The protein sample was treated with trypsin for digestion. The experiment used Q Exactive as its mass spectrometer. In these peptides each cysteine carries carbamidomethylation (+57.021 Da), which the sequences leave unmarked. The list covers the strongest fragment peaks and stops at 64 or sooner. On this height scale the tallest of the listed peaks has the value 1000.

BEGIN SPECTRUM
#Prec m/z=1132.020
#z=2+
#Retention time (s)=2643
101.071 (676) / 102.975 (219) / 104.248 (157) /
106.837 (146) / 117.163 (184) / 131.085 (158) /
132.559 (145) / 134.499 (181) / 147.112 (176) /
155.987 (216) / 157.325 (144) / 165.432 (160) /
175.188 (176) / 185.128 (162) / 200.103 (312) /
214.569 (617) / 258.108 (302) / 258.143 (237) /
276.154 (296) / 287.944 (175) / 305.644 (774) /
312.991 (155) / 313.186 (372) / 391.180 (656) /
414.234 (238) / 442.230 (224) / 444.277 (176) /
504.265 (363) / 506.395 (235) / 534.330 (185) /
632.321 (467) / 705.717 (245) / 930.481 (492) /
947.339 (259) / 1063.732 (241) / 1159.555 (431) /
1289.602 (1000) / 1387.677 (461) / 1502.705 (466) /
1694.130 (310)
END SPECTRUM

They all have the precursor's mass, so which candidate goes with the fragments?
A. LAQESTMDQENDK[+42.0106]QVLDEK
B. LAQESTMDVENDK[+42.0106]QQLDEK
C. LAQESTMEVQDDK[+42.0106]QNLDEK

LAQESTMDVENDK[+42.0106]QQLDEK, option B.

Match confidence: confident, 99%
Annotation: imm Q = 101.071 | y1 = 147.112 | b2 = 185.128 | y2-H2O = 258.143 | y2 = 276.154 | b3 = 313.186 | y3 = 391.180 | a4 = 414.234 | b4 = 442.230 | y4 = 504.265 | y5 = 632.321 | y7 = 930.481 | y9 = 1159.555 | y11 = 1387.677 | y12 = 1502.705